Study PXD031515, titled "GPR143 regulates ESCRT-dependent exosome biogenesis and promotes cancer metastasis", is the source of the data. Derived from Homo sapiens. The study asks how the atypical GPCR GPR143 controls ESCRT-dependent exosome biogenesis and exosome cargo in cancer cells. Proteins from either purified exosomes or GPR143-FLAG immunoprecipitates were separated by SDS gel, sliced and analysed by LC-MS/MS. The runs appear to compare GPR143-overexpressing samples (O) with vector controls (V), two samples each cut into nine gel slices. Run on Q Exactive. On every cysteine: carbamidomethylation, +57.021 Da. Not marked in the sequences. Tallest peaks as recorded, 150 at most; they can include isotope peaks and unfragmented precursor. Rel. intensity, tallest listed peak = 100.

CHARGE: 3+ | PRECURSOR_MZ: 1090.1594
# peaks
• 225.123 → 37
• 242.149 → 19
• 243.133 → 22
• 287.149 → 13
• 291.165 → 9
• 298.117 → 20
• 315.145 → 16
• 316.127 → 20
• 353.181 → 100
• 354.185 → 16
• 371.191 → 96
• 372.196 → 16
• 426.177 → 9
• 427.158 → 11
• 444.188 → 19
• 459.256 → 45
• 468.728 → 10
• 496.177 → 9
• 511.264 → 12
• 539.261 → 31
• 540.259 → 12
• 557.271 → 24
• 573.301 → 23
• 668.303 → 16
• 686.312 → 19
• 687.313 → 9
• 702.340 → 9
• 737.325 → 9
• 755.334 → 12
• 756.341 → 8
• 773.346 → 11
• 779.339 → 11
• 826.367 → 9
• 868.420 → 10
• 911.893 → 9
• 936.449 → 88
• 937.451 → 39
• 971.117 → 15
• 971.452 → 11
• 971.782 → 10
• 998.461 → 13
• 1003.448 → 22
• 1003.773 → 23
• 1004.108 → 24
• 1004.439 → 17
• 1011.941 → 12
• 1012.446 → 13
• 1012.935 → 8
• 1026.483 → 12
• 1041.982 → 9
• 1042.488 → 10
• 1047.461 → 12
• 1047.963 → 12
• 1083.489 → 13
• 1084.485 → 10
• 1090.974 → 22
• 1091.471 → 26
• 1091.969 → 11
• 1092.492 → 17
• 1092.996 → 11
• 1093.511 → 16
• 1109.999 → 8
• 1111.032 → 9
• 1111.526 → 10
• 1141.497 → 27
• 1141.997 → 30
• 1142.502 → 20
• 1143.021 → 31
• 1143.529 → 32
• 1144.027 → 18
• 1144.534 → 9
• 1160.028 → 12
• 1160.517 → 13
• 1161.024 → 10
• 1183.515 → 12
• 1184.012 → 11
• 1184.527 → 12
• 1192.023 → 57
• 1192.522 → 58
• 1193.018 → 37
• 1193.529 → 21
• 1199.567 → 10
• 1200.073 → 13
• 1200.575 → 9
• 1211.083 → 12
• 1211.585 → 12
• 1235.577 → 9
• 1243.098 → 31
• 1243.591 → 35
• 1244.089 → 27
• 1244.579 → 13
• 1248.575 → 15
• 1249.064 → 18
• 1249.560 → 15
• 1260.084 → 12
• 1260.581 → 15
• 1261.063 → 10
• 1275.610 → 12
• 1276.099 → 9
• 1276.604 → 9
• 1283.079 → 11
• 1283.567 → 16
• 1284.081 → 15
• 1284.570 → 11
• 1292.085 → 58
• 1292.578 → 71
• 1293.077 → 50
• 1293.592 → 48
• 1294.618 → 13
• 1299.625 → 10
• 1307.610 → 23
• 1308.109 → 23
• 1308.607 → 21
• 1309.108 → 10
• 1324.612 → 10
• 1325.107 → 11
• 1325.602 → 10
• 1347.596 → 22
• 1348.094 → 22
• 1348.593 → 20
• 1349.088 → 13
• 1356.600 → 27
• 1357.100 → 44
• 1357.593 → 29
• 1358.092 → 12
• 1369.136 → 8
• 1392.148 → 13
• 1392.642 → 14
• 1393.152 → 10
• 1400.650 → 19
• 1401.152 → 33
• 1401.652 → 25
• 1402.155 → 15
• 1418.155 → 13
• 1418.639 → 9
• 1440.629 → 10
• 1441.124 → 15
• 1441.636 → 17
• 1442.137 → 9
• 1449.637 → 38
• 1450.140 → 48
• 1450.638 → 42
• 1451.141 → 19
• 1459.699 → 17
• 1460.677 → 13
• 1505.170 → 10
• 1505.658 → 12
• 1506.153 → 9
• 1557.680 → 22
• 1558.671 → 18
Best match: EIQWESLTTSAAEGAHPS(ph)PLM(ox)PHENPASGK (prob. 0.99)
Modifications: phosphorylation on S18 and oxidation on M21
Calculated mass: 3267.4544 Da
Precursor error: +0.6 ppm
Cleavages seen: 17 of 29
Species: Homo sapiens
Measured neutral mass: 3267.456 Da
Residues whose order the peaks leave open: E1-I2, T9-S10, A12-E13, G14-H16, P17-L20, P22-H23, P26-A27, S28-K30
Peaks accounted for: 353.181 -> b3-H2O; 371.191 -> b3; 936.449 -> y9; 1292.578 -> y25(2+) iso1; 1192.522 -> y23(2+) iso1; 1292.085 -> y25(2+); 1192.023 -> y23(2+); 1293.077 -> y25(2+) iso2; 1293.592 -> y25(2+) iso3; 1450.140 -> y27(2+) iso1; 459.256 -> y5; 1357.100 -> y26(2+) iso1; 1450.638 -> y27(2+) iso2; 937.451 -> y9 iso1; 1449.637 -> y27(2+); 225.123 -> b2-H2O; 1193.018 -> y23(2+) iso2; 1243.591 -> y25-H3PO4(2+) iso1; 1401.152 -> y27-H3PO4(2+) iso1; 1143.529 -> y23-H3PO4(2+) iso1; 539.261 -> b4-H2O; 1143.021 -> y23-H3PO4(2+); 1243.098 -> y25-H3PO4(2+); 1141.997 -> y22(2+) iso1; 1357.593 -> y26(2+) iso2; 1141.497 -> y22(2+); 1356.600 -> y26(2+); 1244.089 -> y25-H3PO4(2+) iso2; 1401.652 -> y27-H3PO4(2+) iso2; 557.271 -> b4; 1308.109 -> y26-H3PO4(2+) iso1; 573.301 -> y6; 1307.610 -> y26-H3PO4(2+); 1557.680 -> y14; 1347.596 -> y26-H2O(2+); 243.133 -> b2; 1348.094 -> y26-H2O(2+) iso1; 1308.607 -> y26-H3PO4(2+) iso2; 1193.529 -> y23(2+) iso3; 1348.593 -> y26-H2O(2+) iso2; 316.127 -> internal WE; 298.117 -> internal WE-H2O; 1142.502 -> y22(2+) iso2; 1451.141 -> y27(2+) iso3; 686.312 -> b5; 1400.650 -> y27-H3PO4(2+); 444.188 -> internal QWE; 242.149 -> internal IQ; 1249.064 -> y24(2+) iso1; 1558.671 -> y14 iso1; 1144.027 -> y23-H3PO4(2+) iso2; 1459.699 -> y14-H3PO4; 1283.567 -> y25-H2O(2+) iso1; 372.196 -> b3 iso1; 668.303 -> b5-H2O; 315.145 -> internal QW; 354.185 -> b3-H2O iso1; 1284.081 -> y25-H2O(2+) iso2; 1402.155 -> y27-H3PO4(2+) iso3; 1260.581 -> y25-CH4SO(2+) iso1; 1249.560 -> y24(2+) iso2; 1248.575 -> y24(2+); 1200.073 -> y24-H3PO4(2+) iso1; 1349.088 -> y26-H2O(2+) iso3; 1012.446 -> y19(2+) iso1; 998.461 -> y20-H3PO4(2+); 287.149 -> y6(2+); 1083.489 -> y10; 1244.579 -> y25-H3PO4(2+) iso3; 1160.517 -> y23-CH4SO(2+) iso1; 1184.527 -> y23-NH3(2+) iso2; 755.334 -> b6-H2O; 1358.092 -> y26(2+) iso3; 1505.658 -> y28-NH3(2+) iso1; 1011.941 -> y19(2+); 540.259 -> b4-H2O iso1; 1047.963 -> y20(2+) iso1; 1260.084 -> y25-CH4SO(2+); 1047.461 -> y20(2+); 1160.028 -> y23-CH4SO(2+); 1183.515 -> y23-NH3(2+); 1275.610 -> y12-H2O; 1325.107 -> y26-CH4SO(2+) iso1; 1284.570 -> y25-H2O(2+) iso3; 779.339 -> y14(2+); 773.346 -> b6; 1283.079 -> y25-H2O(2+); 1184.012 -> y23-NH3(2+) iso1; 1325.602 -> y26-CH4SO(2+) iso2; 1505.170 -> y28-NH3(2+); 1309.108 -> y26-H3PO4(2+) iso3; 1324.612 -> y26-CH4SO(2+); 1042.488 -> y21-H3PO4(2+) iso1; 468.728 -> y9(2+); 1199.567 -> y24-H3PO4(2+); 1299.625 -> b12-H2O; 1261.063 -> y25-CH4SO(2+) iso2; 1161.024 -> y23-CH4SO(2+) iso2; 1084.485 -> y10 iso1; 868.420 -> b7-H2O; 687.313 -> b5 iso1; 911.893 -> y17(2+); 702.340 -> y7; 1200.575 -> y24-H3PO4(2+) iso2; 1041.982 -> y21-H3PO4(2+); 1276.604 -> y12-H2O iso1; 1506.153 -> y28-NH3(2+) iso2; 291.165 -> y3; 426.177 -> internal QWE-H2O; 1144.534 -> y23-H3PO4(2+) iso3; 756.341 -> b6-H2O iso1; 1012.935 -> y19(2+) iso2